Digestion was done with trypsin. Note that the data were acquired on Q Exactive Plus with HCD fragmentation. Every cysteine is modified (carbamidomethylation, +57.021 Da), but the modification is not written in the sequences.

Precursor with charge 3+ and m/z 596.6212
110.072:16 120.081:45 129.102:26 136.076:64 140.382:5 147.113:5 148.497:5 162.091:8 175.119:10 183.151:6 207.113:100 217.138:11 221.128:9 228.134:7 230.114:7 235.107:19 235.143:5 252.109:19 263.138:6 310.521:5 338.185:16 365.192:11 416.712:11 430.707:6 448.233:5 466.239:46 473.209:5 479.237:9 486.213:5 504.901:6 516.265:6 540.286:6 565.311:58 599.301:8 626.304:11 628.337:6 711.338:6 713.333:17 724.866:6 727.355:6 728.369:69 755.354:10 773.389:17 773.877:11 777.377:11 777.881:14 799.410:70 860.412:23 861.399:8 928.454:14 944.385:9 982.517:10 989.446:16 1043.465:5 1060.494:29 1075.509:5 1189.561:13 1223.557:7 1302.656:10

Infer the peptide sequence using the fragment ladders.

Neutral precursor mass: 1786.842 Da, from m/z 596.6212 at charge 3+.

y ions: C-terminus first, starting mass water plus a proton (19.018):
y1 175.119: +156.101 = R
y2 338.185: +163.066 = Y
y3 466.239: +128.054 = Q
y4 565.311: +99.072 = V
y5 728.369: +163.058 = Y
y6 799.410: +71.041 = A
y7 928.454: +129.044 = E
y8 1075.509: +147.055 = F
y9 1189.561: +114.052 = N
y10 1302.656: +113.095 = L/I
From the final y ion to the full peptide (MH+): 485.19 = an unresolved gap

In the b series, reading runs from the N-terminus and begins at a proton (1.007):
b2 235.107: +234.100 = possibly A + Y, or F + S, or H + P
b ion 486.213: +251.106 = possibly H + N
b ion 599.301: +113.088 = L/I
b ion 713.333: +114.032 = N
b ion 860.412: +147.079 = F
b ion 989.446: +129.034 = E
b ion 1060.494: +71.048 = A
b ion 1223.557: +163.063 = Y

The steps fix {234.100}{251.106}LNFEAYVQYR, where a mass stands for residues that they leave open. Each L may be isoleucine.

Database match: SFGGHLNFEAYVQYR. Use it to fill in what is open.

- SF: calculated 234.100, observed 234.100
- GGH: calculated 251.102, observed 251.106
Total: 1786.843 Da calculated, 1786.842 Da from the precursor.

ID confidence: 0.99
Assignments:
175.119  y1
338.185  y2
466.239  y3
565.311  y4
728.369  y5
799.410  y6
928.454  y7
1075.509  y8
1189.561  y9
1302.656  y10
777.377  y13 2+
235.107  b2
486.213  b5
599.301  b6
713.333  b7
860.412  b8
430.707  b8 2+
989.446  b9
1060.494  b10
1223.557  b11
448.233  y3-H2O
711.338  y5-NH3
1043.465  b10-NH3
207.113  a2
228.134  internal-LN
235.143  internal-YV-CO
252.109  internal-GGH
263.138  internal-YV
365.192  internal-HLN
110.072  imm. H
120.081  imm. F
136.076  imm. Y
777.881  y13 2+ isotope